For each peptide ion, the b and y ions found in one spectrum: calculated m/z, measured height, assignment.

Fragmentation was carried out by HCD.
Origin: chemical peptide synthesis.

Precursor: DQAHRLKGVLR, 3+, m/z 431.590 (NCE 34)
175.119 20 y1
244.093 20 b2
286.698 1 y5^2+
288.203 3 y2
304.649 3 b5^2+
315.130 2 b3
343.240 1 y6^2+
361.191 1 b6^2+
421.290 18 y7^2+
425.238 3 b7^2+
444.293 31 y4
452.189 1 b4
453.749 1 b8^2+
489.820 45 y8^2+
503.283 1 b9^2+
525.338 100 y9^2+
559.825 1 b10^2+
572.388 6 y5
589.367 3 y10^2+
608.290 2 b5
685.472 5 y6
721.374 1 b6

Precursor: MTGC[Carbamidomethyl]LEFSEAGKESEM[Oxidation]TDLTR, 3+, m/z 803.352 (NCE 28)
175.119 6 y1
233.095 36 b2
290.117 4 b3
389.251 10 y3
450.148 6 b4
605.325 4 y5
613.290 3 y10^2+
641.801 12 y11^2+
677.319 18 y12^2+
741.841 6 y13^2+
752.361 10 y6
785.357 56 y14^2+
858.891 57 y15^2+
923.412 69 y16^2+
968.435 19 y8
979.954 52 y17^2+
1059.970 13 y18^2+
1088.480 100 y19^2+
1097.478 15 y9
1139.004 39 y20^2+
1282.594 10 y11

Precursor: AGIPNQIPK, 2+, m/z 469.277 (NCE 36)
129.066 10 b2
147.113 16 y1
242.150 10 b3
244.166 90 y2
348.706 49 y6^2+
357.250 13 y3
453.246 100 b5
485.308 8 y4
599.351 30 y5
696.404 80 y6

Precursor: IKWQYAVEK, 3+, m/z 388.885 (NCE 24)
147.113 32 y1
276.155 22 y2
375.224 30 y3
446.261 44 y4
526.282 100 y8^2+
609.324 14 y5
737.383 11 y6
923.462 11 y7